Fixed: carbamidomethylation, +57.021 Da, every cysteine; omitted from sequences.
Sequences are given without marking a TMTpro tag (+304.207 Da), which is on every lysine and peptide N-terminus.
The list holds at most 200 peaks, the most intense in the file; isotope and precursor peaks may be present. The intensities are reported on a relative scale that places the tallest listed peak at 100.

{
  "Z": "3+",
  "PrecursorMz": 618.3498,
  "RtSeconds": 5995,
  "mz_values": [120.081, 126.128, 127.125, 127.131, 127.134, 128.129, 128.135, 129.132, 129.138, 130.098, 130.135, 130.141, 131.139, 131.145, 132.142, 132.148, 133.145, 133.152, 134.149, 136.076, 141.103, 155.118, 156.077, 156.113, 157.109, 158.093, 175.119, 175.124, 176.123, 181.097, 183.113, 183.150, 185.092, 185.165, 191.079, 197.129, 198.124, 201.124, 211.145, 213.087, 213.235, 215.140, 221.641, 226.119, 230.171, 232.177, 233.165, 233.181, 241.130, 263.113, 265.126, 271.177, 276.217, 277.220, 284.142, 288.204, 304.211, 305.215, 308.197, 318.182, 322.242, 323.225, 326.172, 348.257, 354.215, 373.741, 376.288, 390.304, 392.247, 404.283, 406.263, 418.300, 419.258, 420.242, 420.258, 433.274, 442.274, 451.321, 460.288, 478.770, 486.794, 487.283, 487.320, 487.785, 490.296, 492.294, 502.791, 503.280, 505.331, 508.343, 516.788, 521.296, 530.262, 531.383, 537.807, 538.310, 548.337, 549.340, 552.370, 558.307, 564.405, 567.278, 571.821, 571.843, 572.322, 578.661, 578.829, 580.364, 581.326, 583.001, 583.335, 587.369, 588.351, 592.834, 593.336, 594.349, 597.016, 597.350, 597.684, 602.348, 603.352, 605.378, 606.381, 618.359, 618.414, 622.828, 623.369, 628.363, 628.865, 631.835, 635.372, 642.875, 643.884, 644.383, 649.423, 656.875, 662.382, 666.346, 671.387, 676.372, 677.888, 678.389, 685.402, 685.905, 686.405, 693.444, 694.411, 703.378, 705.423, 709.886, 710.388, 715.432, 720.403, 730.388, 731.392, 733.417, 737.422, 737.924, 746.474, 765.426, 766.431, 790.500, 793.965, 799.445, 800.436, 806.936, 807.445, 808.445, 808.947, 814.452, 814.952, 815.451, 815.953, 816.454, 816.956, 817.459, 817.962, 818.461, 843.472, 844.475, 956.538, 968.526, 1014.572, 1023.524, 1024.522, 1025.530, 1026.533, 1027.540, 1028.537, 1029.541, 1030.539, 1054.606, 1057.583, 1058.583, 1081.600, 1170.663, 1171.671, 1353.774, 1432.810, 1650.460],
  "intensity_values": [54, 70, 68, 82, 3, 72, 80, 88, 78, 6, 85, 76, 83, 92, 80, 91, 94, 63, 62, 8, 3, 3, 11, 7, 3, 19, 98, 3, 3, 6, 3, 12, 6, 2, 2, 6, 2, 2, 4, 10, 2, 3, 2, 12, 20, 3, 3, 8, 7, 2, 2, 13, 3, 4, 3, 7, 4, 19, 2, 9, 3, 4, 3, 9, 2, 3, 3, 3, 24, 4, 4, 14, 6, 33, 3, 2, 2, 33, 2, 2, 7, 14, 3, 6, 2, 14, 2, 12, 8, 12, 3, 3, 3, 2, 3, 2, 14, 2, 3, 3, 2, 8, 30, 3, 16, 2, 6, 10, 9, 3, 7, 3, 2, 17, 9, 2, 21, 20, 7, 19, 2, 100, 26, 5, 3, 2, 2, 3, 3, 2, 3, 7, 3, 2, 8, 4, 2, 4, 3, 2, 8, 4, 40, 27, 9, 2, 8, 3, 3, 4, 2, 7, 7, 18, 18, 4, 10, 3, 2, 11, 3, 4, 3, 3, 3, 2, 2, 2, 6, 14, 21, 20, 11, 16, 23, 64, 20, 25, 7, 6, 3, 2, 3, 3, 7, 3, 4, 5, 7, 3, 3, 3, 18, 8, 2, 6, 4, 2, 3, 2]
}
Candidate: DM(ox)VITRPDIGFLR
Chance of being right: 99%
Modified residues: oxidation on M2
Monoisotopic mass: 1852.0201 Da
Explained intensity: 70%
Neutral mass: 1852.028 Da
Order not shown by the fragments: none
Annotation: 120.08 F immonium; 126.13 reporter; 127.13 reporter; 127.13 reporter; 127.13 reporter; 128.13 reporter; 128.14 reporter; 129.13 reporter; 129.14 reporter; 130.14 reporter; 130.14 reporter; 131.14 reporter; 131.15 reporter; 132.14 reporter; 132.15 reporter; 133.15 reporter; 133.15 reporter; 134.15 reporter; 157.11 y1-H2O+; 158.09 y1-NH3+; 175.12 y1+; 176.12 y1+ isotope; 185.09 internal PD-CO; 197.13 internal IT-H2O; 213.09 internal PD; 215.14 internal IT; 271.18 y2-NH3+; 288.20 y2+; 305.22 intact tag; 318.18 internal IGF; 326.17 internal PDI; 392.25 a1+; 420.24 b1+; 478.77 y8-NH3++; 487.28 y8++; 487.79 y8++ isotope; 492.29 y4+; 503.28 b2-CH4SO+; 530.26 internal PDIGF; 537.81 y9++; 538.31 y9++ isotope; 567.28 b2+; 588.35 y5-NH3+; 594.35 y10++; 597.02 precursor-CH4SO+++; 597.35 precursor-CH4SO+++ isotope; 597.68 precursor-CH4SO+++ 2nd isotope; 602.35 b3-CH4SO+; 603.35 b3-CH4SO+ isotope; 605.38 y5+; 606.38 y5+ isotope; 635.37 y11-NH3++; 666.35 b3+; 703.38 y6-NH3+; 709.89 b10++; 710.39 b10++ isotope; 715.43 b4-CH4SO+; 720.40 y6+; 799.45 y7-H2O+; 800.44 y7-NH3+; 817.46 y7+; 818.46 y7+ isotope; 956.54 y8-NH3+; 1057.58 y9-NH3+; 1058.58 y9-NH3+ isotope; 1170.66 y10-NH3+; 1171.67 y10-NH3+ isotope

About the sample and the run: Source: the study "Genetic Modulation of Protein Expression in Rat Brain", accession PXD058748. Source species: Rattus norvegicus. Sample details: material: whole brain. Digestion protease: trypsin. Fragmentation was carried out by HCD, with Orbitrap Fusion as the instrument.